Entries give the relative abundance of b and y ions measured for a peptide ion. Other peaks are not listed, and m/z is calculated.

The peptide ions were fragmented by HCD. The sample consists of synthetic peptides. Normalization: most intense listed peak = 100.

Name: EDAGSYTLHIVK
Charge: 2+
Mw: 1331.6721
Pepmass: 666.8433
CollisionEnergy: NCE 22
mz: [147.113,245.077,246.181,316.114,359.265,373.135,437.263,460.167,480.779,496.324,509.290,544.256,544.809,593.791,602.322,609.408,623.231,710.456,724.278,837.362,873.519,960.551,974.421,1017.573,1087.505,1088.610,1186.574,1203.637]
abundance: [28.00,26.00,26.00,15.00,17.00,6.00,1.00,11.00,3.00,28.00,18.01,2.00,100.00,3.00,26.00,15.00,5.00,39.99,2.00,4.00,42.99,23.00,10.00,40.99,15.00,22.00,20.00,3.00]
ion: ["y1","b2","y2","b3","y3","b4","y7++","b5","y8++","y4","y9++","b10++","y10++","b11++","y11++","y5","b6","y6","b7","b8","y7","y8","b9","y9","b10","y10","b11","y11"]

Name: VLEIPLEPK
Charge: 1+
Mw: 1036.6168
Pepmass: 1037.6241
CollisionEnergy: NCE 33
mz: [147.113,213.160,244.166,342.202,373.208,455.286,486.292,552.339,583.345,665.423,696.429,794.466,825.472]
abundance: [2.00,26.00,39.99,64.99,6.00,12.00,2.00,13.00,100.00,4.00,13.00,13.00,3.00]
ion: ["y1","b2","y2","b3","y3","b4","y4","b5","y5","b6","y6","b7","y7"]

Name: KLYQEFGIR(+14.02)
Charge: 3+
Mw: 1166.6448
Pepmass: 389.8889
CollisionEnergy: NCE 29
mz: [189.135,242.186,253.658,302.219,359.240,405.250,506.309,533.308,635.351,662.351]
abundance: [32.01,7.00,4.00,9.00,100.00,11.00,34.01,6.00,9.00,10.00]
ion: ["y1","b2","y4++","y2","y3","b3","y4","b4","y5","b5"]